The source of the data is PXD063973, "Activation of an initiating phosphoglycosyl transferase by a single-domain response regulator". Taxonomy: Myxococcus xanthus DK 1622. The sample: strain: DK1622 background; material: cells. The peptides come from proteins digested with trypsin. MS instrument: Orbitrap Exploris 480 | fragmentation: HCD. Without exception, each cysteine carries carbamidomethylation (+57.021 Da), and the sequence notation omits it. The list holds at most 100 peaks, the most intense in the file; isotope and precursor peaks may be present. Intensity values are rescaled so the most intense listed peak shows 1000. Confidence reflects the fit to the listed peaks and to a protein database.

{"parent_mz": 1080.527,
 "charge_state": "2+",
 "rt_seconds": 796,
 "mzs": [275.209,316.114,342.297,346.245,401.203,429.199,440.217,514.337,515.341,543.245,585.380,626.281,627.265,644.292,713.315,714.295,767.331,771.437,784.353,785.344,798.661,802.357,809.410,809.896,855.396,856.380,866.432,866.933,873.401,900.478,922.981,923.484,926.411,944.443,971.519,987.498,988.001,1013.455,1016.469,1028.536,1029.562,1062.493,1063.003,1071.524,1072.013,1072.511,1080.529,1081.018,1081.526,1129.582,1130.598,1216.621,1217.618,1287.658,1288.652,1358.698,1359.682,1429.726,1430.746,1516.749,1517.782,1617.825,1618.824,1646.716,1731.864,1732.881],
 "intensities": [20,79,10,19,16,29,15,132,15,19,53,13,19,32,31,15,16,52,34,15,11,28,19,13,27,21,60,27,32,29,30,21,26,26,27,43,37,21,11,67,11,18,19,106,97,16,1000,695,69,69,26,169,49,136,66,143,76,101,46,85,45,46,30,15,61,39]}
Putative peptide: ADEINTSAAASTGAEGEAPAAKK
Est. probability: 99%
Other candidates: -
PTMs: none; Formula: C88H146N26O37; Cleavages seen: 18 of 22; From protein: Small ribosomal subunit protein uS11 (rpsK, Q1D750); Position in protein: 2-24; Taxon: Myxococcus xanthus; Observed mass: 2159.039 Da; Stretches of unproven order: A1-D2, G16-E17, P19-A20
Fragment annotation: 1080.529: p 2+, 1216.621: y13, 1358.698: y15, 1287.658: y14, 514.337: y5, 1071.524: p-H2O 2+, 1429.726: y16, 1516.749: y17, 316.114: b3, 1129.582: y12, 1028.536: y11, 1288.652: y14 iso1, 1731.864: y19, 866.432: y19 2+, 585.380: y6, 771.437: y8, 1217.618: y13 iso1, 1617.825: y18, 987.498: y21 2+, 1732.881: y19 iso1, 988.001: y21 2+ iso1, 784.353: b8-H2O, 644.292: b6, 873.401: b9, 713.315: b7-H2O, 922.981: y20 2+, 1618.824: y18 iso1, 900.478: y9, 429.199: b4, 802.357: b8, 971.519: y10, 866.933: y19 2+ iso1, 855.396: b9-H2O, 926.411: b10-H2O, 944.443: b10, 923.484: y20 2+ iso1, 856.380: b9-NH3, 1013.455: b11-H2O, 275.209: y2, 627.265: b6-NH3, 543.245: b5, 346.245: y3, 809.410: y18 2+, 401.203: a4, 1646.716: b18, 515.341: y5 iso1, 785.344: b8-NH3, 714.295: b7-NH3, 626.281: b6-H2O